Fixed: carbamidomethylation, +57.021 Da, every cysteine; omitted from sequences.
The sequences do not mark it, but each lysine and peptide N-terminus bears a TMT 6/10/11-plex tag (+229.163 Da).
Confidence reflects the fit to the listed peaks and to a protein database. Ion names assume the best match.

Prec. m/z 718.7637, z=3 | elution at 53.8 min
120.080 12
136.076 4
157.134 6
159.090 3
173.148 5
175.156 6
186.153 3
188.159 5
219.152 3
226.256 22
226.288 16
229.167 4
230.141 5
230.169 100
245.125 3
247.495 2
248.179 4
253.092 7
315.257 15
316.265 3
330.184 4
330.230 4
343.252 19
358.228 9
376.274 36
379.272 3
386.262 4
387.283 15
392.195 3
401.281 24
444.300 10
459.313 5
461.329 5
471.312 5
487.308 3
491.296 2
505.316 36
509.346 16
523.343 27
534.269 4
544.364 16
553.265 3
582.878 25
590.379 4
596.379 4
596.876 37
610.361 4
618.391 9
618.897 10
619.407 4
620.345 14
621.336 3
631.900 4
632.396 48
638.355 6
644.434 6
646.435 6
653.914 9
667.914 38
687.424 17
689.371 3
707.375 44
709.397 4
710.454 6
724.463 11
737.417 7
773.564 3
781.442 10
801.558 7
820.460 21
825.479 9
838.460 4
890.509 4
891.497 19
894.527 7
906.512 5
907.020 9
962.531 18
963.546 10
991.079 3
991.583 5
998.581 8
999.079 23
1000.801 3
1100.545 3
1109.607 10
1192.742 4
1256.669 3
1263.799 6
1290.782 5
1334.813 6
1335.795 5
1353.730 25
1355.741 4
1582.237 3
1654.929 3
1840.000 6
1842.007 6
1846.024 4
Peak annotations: 376.274 [y1]; 505.316 [y2]; 620.345 [y3]; 707.375 [y4]; 820.460 [y5]; 891.497 [y6]; 962.531 [y7]; 1109.607 [y8]; 1256.669 [y9]; 1353.730 [y10]; 906.512 [y12++]; 343.252 [b1]; 444.300 [b2]; 801.558 [b3]; 401.281 [b3++]; 523.343 [b5++]; 1192.742 [b6]; 596.876 [b6++]; 1263.799 [b7]; 632.396 [b7++]; 1334.813 [b8]; 667.914 [b8++]; 724.463 [b9++]; 825.479 [b11++]; 487.308 [y2-H2O]; 689.371 [y4-H2O]; 315.257 [a1]; 773.564 [a3]; 245.125 [int PF]; 392.195 [int PFF]; 459.313 [int TK]; 534.269 [int PFFAA]; 120.080 [immonium F]; 230.169 [whole tag]; 907.020 [y12++ iso1]
Best candidate: ITKPFFAAISDEK [high]
Molecular formula: C93[13C]12H167N18[15N]3O26; Theoretical neutral mass: 2153.2705 Da; Precursor mass error: -0.6 ppm; Share of listed intensity explained: 60%; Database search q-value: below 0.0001; Protein match: HEAT repeat-containing protein 1 (HEATR1, Q9H583); Taxon: Homo sapiens; Neutral mass: 2153.269 Da

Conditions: The sample analysed here came from Homo sapiens. Sample conditions: strain: SaOS-2; material: osteosarcoma cells; tmt mix: MST4 overexpression and empty vector control, three replicates each. The protein sample was treated with trypsin for digestion. MS/MS on Orbitrap Fusion, fragmentation by HCD.